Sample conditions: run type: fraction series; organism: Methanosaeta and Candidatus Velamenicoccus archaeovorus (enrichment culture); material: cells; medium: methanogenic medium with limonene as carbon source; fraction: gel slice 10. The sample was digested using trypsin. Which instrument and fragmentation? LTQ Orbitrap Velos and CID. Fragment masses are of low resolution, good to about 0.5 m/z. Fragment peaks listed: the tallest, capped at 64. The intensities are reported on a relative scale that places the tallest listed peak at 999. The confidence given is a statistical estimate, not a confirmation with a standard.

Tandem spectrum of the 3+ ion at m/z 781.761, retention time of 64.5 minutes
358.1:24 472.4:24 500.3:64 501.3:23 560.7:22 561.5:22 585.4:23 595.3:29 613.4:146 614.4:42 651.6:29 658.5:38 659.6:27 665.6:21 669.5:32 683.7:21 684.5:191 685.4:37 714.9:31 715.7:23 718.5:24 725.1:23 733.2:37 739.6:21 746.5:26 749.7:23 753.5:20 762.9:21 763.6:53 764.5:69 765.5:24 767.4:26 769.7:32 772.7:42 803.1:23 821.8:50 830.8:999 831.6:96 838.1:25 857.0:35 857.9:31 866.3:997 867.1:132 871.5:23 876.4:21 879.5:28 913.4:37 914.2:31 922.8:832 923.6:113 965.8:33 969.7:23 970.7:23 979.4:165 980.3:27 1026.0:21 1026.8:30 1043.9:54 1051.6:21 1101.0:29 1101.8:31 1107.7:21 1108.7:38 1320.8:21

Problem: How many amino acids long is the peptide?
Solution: It has 23 residues.

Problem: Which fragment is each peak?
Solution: 669.5 -> y7 | 879.5 -> y9 +PL | 725.1 -> y14 2+ | 830.8 -> y16 2+ +PN | 866.3 -> y17 2+ +A | 922.8 -> y18 2+ +L | 979.4 -> y19 2+ +L | 1043.9 -> y20 2+ +E | 500.3 -> b5 | 613.4 -> b6 +L | 684.5 -> b7 +A | 838.1 -> b16 2+ | 595.3 -> b6-H2O | 501.3 -> b5 iso1 | 614.4 -> b6 iso1 | 685.4 -> b7 iso1

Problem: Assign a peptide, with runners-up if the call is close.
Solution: AADELLAPNFALHTPLPSAPGIK
Match confidence: 99%

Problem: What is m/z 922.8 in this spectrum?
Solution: The m/z 922.8 peak is y18 2+, meaning the last 18 residues (LAPNFALHTPLPSAPGIK), charge 2+.